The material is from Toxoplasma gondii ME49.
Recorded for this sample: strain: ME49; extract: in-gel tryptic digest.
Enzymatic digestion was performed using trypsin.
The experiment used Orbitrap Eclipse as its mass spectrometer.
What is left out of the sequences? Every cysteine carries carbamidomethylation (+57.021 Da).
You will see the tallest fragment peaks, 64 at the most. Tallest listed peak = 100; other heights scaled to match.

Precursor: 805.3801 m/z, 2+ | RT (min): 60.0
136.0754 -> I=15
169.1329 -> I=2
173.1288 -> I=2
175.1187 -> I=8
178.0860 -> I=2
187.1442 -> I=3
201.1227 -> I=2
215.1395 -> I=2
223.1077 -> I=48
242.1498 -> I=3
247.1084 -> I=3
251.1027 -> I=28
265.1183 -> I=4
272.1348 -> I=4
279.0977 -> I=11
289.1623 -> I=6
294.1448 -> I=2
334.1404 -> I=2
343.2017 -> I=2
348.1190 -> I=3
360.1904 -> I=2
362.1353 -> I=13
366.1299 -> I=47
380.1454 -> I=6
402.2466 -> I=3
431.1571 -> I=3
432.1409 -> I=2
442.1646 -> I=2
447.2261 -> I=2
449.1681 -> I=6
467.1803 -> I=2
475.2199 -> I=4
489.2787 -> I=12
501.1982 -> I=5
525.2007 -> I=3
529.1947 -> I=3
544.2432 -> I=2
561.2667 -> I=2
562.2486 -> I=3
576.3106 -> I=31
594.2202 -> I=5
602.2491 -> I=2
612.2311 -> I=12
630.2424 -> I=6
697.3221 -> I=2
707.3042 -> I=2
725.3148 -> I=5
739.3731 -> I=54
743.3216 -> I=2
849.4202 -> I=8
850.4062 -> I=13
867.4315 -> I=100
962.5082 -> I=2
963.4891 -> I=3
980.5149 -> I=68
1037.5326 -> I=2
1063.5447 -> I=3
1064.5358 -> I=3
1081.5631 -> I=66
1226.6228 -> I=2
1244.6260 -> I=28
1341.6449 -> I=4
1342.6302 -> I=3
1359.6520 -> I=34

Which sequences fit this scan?
SYDYTIQYSSINR
Reliability: 99%
Other possibilities: none

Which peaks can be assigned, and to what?
Y immonium at 136.0754, int(SI-CO) at 173.1288, y1 at 175.1187, int(TI-CO) at 187.1442, int(SI) at 201.1227, int(TI) at 215.1395, a2 at 223.1077, int(IQ) at 242.1498, int(YT-H2O) at 247.1084, b2 at 251.1027, int(YT) at 265.1183, y2-NH3 at 272.1348, int(YD) at 279.0977, y2 at 289.1623, b3-H2O at 348.1190, int(DYT-H2O) at 362.1353, b3 at 366.1299, int(DYT) at 380.1454, y3 at 402.2466, y4 at 489.2787, a4 at 501.1982, b4 at 529.1947, y5 at 576.3106, a5 at 602.2491, b5-H2O at 612.2311, b5 at 630.2424, b6-H2O at 725.3148, y6 at 739.3731, b6 at 743.3216, y7-H2O at 849.4202, y7-NH3 at 850.4062, y7 at 867.4315, y8-H2O at 962.5082, y8-NH3 at 963.4891, y8 at 980.5149, y9-H2O at 1063.5447, y9-NH3 at 1064.5358, y9 at 1081.5631, y10-H2O at 1226.6228, y10 at 1244.6260, y11-H2O at 1341.6449, y11-NH3 at 1342.6302, y11 at 1359.6520

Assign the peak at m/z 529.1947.
The peak at m/z 529.1947 is b4: the first 4 residues (SYDY), charge 1+.